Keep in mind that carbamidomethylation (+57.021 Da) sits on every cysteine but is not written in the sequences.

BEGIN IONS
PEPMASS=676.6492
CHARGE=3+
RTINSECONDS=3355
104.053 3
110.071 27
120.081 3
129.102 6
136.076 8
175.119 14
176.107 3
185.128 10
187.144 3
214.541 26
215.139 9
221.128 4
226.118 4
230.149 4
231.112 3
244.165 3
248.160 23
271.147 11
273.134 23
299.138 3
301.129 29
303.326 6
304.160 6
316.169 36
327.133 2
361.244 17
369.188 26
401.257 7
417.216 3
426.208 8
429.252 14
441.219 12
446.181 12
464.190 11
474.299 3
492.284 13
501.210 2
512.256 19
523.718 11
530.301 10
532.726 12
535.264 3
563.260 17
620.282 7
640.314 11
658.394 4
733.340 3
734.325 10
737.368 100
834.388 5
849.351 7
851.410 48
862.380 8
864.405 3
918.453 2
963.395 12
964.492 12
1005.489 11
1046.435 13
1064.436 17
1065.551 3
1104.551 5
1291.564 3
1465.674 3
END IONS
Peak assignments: y1 175.12, y2 304.16, y3 441.22, y4 512.26, y5 640.31, y6 737.37, y6++ 369.19, y7 851.41, y7++ 426.21, y8 964.49, y14 1465.67, y14++ 733.34, y16++ 864.41, b2 301.13, b3 464.19, b4 563.26, b5 620.28, b7 734.33, b8 849.35, b9 963.40, b10 1064.44, b10++ 532.73, b12 1291.56, y7-NH3 834.39, b3-H2O 446.18, b10-H2O 1046.44, b10-H2O++ 523.72, a2 273.13, a4 535.26, internal TL-CO 187.14, internal TL 215.14, internal PQ 226.12, internal YY-CO 299.14, internal YY 327.13, Imm-H 110.07, Imm-Y 136.08
Shortlist:
* HYYVGGGN(deam)NTLNPQAHER (confidence 95%)
Modifications: deamidation on N8
Error: +0.6 ppm
Explained intensity: 68%
Cleavages seen: 15 of 17
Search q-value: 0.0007
Precursor neutral mass: 2026.926 Da
Order not shown by the fragments: H1-Y2

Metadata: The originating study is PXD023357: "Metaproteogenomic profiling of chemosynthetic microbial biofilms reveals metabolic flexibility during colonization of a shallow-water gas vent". Sample conditions: organism: microbial mat metagenome (Epsilon- and Gammaproteobacteria); material: filamentous microbial biofilm; setting: shallow-water marine gas vent, about 3 m depth; extract: total protein, Laemmli buffer and urea, in-gel trypsin digest; method: label-free nanoLC-MS/MS, C18, Q Exactive HF, data-dependent acquisition. Protease used: trypsin.